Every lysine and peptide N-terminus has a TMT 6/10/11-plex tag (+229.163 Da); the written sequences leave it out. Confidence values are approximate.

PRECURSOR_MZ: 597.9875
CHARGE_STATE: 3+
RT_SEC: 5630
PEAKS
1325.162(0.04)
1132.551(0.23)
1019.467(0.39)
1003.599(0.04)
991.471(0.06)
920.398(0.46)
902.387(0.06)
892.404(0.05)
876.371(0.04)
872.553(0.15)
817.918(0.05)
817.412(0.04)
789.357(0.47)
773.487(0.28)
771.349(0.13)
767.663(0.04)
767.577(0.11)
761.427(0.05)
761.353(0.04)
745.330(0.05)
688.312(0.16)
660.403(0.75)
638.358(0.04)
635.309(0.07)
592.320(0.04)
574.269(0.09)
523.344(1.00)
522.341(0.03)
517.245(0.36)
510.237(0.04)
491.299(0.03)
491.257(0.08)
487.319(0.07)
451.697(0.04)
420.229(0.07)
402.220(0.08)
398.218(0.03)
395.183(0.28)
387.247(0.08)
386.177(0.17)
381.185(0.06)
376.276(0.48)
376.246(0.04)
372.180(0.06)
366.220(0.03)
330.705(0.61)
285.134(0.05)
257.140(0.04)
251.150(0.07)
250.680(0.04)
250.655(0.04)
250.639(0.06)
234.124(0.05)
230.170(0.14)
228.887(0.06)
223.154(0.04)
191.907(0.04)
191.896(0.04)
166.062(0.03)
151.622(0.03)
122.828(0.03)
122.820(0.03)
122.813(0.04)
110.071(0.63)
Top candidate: GDN[Deamidated]GNTMVIHFK [0.99]
Modifications: deamidation on N3
Molecular formula: C73[13C]8H128N18[15N]2O23S
Mass error: +0.9 ppm
Explained intensity: 78%
Bond coverage: 10 of 11
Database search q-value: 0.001
Stretches of unproven order: G1-D2
Ions assigned: y1 376.28 | y2 523.34 | y3 660.40 | y3²⁺ 330.71 | y4 773.49 | y4²⁺ 387.25 | y5 872.55 | y6 1003.60 | y9²⁺ 638.36 | b2 402.22 | b3 517.25 | b4 574.27 | b5 688.31 | b6 789.36 | b7 920.40 | b8 1019.47 | b9 1132.55 | b10²⁺ 635.31 | b6-H2O 771.35 | b7-H2O 902.39 | a7 892.40 | a8 991.47 | internal IH-CO 223.15 | internal IH 251.15 | internal HF-CO 257.14 | internal HF 285.13 | internal IHF 398.22 | H immonium 110.07 | intact tag 230.17

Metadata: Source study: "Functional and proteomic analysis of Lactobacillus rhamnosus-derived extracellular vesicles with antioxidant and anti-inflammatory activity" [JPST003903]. Source species: Lacticaseibacillus rhamnosus. Sample conditions: strain: BS-Pro-8 (KCTC 15876BP); material: bacterial vesicles (extracellular vesicles and cell-derived vesicles, pooled); method: TMT 6-plex, nano-LC C18, Orbitrap Exploris 480; tmt channels: extracellular vesicles and cell-derived vesicles. The peptides come from proteins digested with trypsin. For these spectra the fragmentation method was HCD.